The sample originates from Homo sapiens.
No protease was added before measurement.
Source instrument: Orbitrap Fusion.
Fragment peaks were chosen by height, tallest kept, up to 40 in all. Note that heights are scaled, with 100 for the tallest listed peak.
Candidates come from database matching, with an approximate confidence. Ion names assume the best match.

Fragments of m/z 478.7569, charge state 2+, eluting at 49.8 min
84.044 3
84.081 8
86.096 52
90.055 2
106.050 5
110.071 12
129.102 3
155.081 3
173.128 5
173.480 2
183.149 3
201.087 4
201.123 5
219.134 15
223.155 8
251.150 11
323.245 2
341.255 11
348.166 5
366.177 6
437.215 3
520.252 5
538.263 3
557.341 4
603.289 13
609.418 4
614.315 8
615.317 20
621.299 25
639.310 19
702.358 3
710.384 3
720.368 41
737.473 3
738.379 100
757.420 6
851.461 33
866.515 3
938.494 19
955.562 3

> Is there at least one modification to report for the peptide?
No, nothing to report.

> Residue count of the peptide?
9 residues in total.

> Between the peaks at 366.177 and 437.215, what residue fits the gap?
Peak-to-peak difference 71.038; matches alanine (A), residue mass 71.037.

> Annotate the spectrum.
| m/z | ion |
|---|---|
| 106.050 | y1 |
| 219.134 | y2 |
| 251.150 | b2 |
| 366.177 | b3 |
| 437.215 | b4 |
| 538.263 | b5 |
| 639.310 | b6 |
| 738.379 | b7 |
| 851.461 | b8 |
| 201.123 | y2-H2O |
| 348.166 | b3-H2O |
| 520.252 | b5-H2O |
| 621.299 | b6-H2O |
| 720.368 | b7-H2O |
| 223.155 | a2 |
| 710.384 | a7 |
| 86.096 | imm(L/I) |
| 110.071 | imm(H) |

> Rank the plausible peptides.
HLDATTVLS
Posterior probability: 99%